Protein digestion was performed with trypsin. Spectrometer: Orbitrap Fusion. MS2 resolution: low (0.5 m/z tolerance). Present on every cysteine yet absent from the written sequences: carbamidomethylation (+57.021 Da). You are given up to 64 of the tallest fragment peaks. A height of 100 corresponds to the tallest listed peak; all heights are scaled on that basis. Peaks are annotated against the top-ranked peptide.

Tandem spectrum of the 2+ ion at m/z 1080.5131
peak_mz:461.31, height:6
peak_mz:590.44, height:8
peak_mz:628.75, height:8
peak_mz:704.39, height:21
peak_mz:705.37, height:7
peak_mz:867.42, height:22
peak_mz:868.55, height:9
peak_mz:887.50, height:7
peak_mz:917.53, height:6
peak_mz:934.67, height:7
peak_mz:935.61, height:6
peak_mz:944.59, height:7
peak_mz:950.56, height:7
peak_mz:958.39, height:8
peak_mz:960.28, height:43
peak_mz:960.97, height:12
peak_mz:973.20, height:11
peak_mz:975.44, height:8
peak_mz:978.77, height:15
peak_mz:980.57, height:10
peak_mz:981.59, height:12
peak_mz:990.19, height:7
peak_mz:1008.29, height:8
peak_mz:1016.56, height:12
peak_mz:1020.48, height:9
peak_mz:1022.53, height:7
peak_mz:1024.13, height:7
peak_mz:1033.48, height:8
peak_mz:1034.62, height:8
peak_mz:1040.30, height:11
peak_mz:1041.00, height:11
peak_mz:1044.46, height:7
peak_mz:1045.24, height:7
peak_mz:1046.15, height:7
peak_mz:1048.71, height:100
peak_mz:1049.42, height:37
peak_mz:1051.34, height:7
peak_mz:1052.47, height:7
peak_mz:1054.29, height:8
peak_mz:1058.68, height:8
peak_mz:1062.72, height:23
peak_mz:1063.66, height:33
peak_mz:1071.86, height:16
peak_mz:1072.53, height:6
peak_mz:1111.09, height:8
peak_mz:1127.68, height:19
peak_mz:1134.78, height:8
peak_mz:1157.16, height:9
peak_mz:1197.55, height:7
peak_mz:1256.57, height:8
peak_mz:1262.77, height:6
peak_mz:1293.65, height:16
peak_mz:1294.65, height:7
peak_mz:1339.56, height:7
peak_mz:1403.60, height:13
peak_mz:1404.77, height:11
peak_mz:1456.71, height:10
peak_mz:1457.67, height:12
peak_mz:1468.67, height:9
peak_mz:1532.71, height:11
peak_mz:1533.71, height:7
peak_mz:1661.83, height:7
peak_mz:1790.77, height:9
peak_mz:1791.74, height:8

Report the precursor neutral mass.
That works out to 2159.012 Da: (m/z − 1.00728) × 2.

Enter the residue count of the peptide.
Number of residues: 17.

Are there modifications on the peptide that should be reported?
Yes (oxidation on M7).

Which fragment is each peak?
461.31 is y4; 590.44 is y5; 628.75 is y10 2+; 704.39 is y6; 705.37 is y6 M+1; 867.42 is y7; 868.55 is y7 M+1; 887.50 is b7-NH3; 960.28 is y15 2+; 980.57 is y8; 1024.13 is y16 2+; 1033.48 is b8; 1071.86 is parent-H2O 2+; 1127.68 is y9; 1256.57 is y10; 1293.65 is b10; 1294.65 is b10 M+1; 1403.60 is y11; 1404.77 is y11 M+1; 1456.71 is b11; 1532.71 is y12; 1533.71 is y12 M+1; 1661.83 is y13; 1790.77 is y14; 1791.74 is y14 M+1

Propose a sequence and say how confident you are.
LQKEEEM(ox)EFLYNENTVK
Confidence in the match: firm

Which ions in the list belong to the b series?
b8, b10 and b11.

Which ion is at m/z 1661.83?
The m/z 1661.83 peak is y13, meaning the last 13 residues (EEMEFLYNENTVK), charge 1+.

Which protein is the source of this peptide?
Isoleucine--tRNA ligase, cytoplasmic (IARS1, A0A5F5PJ23), residues 863 to 879.